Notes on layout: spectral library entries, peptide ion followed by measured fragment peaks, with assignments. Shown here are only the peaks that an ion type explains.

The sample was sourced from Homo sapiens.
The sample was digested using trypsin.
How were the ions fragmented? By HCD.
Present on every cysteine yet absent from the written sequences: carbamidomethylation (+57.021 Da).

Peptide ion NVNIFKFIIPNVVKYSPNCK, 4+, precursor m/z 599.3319
[120.081,59] = imm(F)
[129.103,53] = y1-H2O
[130.087,4] = y1-NH3
[136.076,22] = imm(Y)
[147.113,9] = y1
[186.124,81] = a2
[200.140,14] = internal NI-CO
[212.103,22] = internal PN
[214.119,36] = b2
[228.134,13] = internal NI
[233.165,10] = internal IF-CO
[261.160,5] = internal IF
[276.171,5] = internal FK
[311.170,14] = internal PNV
[435.891,22] = y11+++
[441.242,8] = b4
[502.339,9] = internal KFII
[518.237,14] = y4
[547.784,9] = y9++
[588.322,3] = b5
[604.807,9] = y10++
[605.273,12] = y5
[642.349,5] = b11-NH3++
[644.820,4] = y11-NH3++
[652.024,11] = y16+++
[653.336,100] = y11++
[709.873,18] = y12++
[727.738,35] = y18+++
[760.761,8] = y19+++
[766.408,5] = y13++
[768.336,20] = y6
[839.958,18] = y14++
[840.456,23] = y14++ iso1
[846.438,10] = b7-NH3
[863.477,14] = b7
[896.425,16] = y7
[976.556,14] = b8
[977.543,11] = y16++
[995.494,18] = y8
[1305.660,9] = y11
[1306.666,10] = y11 iso1
Confidence: 99%

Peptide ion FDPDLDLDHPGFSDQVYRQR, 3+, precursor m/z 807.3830
[110.072,22] = imm(H)
[120.082,24] = imm(F)
[136.076,6] = imm(Y)
[157.110,3] = y1-H2O
[175.120,17] = y1
[185.093,15] = internal DP-CO
[201.125,3] = internal DL-CO
[213.088,48] = internal DP
[229.120,5] = internal DL
[235.120,6] = internal HP
[253.094,5] = internal DH
[263.105,3] = b2
[326.173,7] = internal PDL
[328.114,5] = internal DPD
[425.239,19] = y6++
[441.201,29] = internal DPDL
[481.209,4] = internal DLDH
[504.212,5] = internal PGFSD
[628.313,16] = y10++
[676.842,76] = y11++
[720.018,8] = y18+++
[736.366,8] = y12-H2O++
[745.371,100] = y12++
[802.890,7] = y13++
[859.428,19] = y14++
[916.942,23] = y15++
[973.484,6] = y16++
[1031.000,14] = y17++
Confidence: 99%